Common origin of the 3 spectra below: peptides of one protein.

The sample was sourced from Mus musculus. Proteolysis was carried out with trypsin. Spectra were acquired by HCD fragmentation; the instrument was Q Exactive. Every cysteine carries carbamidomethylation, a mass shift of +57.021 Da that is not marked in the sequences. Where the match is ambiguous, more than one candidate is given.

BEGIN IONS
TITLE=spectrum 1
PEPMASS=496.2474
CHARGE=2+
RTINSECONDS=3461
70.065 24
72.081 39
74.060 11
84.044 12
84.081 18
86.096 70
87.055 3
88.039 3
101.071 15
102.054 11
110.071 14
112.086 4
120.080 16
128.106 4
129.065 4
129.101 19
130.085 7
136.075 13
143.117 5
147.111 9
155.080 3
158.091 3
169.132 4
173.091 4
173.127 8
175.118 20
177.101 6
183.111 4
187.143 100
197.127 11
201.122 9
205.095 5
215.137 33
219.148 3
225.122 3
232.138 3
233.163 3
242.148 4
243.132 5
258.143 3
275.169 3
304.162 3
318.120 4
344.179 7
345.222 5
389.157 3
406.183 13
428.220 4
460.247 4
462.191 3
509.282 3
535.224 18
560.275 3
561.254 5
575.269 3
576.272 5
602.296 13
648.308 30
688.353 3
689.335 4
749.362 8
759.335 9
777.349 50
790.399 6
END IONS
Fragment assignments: 175.118 -> y1 +R | 406.183 -> y3 +AC | 535.224 -> y4 +E | 648.308 -> y5 +I | 777.349 -> y6 +E | 215.137 -> b2 +TL | 344.179 -> b3 +E | 158.091 -> y1-NH3 | 318.120 -> y2-NH3 | 389.157 -> y3-NH3 | 759.335 -> y6-H2O | 197.127 -> b2-H2O | 74.060 -> a1 | 187.143 -> a2 | 225.122 -> LE-H2O internal | 243.132 -> LE internal | 84.044 -> Imm-E-H2O | 86.096 -> Imm-L/I | 102.054 -> Imm-E | 112.086 -> Imm-R-NH3
Assignment: TLEIEACR, probability 99%

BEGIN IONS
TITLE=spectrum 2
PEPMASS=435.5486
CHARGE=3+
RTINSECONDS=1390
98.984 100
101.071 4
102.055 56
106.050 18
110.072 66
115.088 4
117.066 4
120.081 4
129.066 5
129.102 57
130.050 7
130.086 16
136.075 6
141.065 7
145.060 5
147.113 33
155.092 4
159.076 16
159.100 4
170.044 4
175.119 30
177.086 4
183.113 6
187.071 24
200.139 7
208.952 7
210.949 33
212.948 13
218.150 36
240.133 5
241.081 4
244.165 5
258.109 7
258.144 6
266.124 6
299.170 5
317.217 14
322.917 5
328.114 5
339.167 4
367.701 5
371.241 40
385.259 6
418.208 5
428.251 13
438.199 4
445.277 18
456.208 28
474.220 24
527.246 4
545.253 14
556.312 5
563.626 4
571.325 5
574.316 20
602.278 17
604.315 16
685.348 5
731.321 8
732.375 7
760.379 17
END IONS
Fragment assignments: 147.113 -> y1 +K | 218.150 -> y2 +A | 317.217 -> y3 +V | 445.277 -> y4 +Q | 574.316 -> y5 +E | 760.379 -> y7 +GE | 258.144 -> b2 +KE | 474.220 -> b4 +ES | 545.253 -> b5 +A | 602.278 -> b6 +G | 731.321 -> b7 +E | 129.102 -> y1-H2O | 130.086 -> y1-NH3 | 200.139 -> y2-H2O | 428.251 -> y4-NH3 | 556.312 -> y5-H2O | 685.348 -> y6-H2O | 240.133 -> b2-H2O | 456.208 -> b4-H2O | 527.246 -> b5-H2O | 258.109 -> AGE internal | 299.170 -> QVA internal | 101.071 -> Imm-Q | 102.055 -> Imm-E
Assignment: KEESAGEEQVAK, probability 99%

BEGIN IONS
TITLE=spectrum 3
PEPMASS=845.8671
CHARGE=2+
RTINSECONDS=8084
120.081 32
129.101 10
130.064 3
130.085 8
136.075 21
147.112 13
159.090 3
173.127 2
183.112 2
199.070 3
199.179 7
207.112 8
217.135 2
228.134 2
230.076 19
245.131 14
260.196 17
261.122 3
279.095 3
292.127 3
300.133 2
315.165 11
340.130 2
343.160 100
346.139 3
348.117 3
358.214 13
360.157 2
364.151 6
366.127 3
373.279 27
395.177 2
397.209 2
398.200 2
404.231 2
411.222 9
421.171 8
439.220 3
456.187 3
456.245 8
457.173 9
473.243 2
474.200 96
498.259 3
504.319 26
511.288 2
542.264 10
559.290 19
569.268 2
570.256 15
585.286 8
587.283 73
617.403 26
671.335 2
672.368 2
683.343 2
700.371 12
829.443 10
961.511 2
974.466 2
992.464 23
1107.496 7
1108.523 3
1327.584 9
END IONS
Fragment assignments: 147.112 -> y1 +K | 397.209 -> y3 +SY | 498.259 -> y4 +T | 585.286 -> y5 +S | 992.464 -> y8 +PYF | 1107.496 -> y9 +D | 1327.584 -> y11 +GY | 364.151 -> b3 +(+42.01)-SSF | 421.171 -> b4 +G | 129.101 -> y1-H2O | 130.085 -> y1-NH3 | 974.466 -> y8-H2O | 199.070 -> b2-H2O | 346.139 -> b3-H2O | 120.081 -> Imm-F | 136.075 -> Imm-Y
Assignment: (+42.01)-SSFGYDPYFSTSYK, probability 99%

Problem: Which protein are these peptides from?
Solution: Neurofilament light polypeptide (Nefl, P08551).

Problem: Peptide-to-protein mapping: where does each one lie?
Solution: SSFGYDPYFSTSYK (2-15), TLEIEACR (317-324), KEESAGEEQVAK (529-540).

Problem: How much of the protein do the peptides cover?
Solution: Coverage 6% (34/543 residues).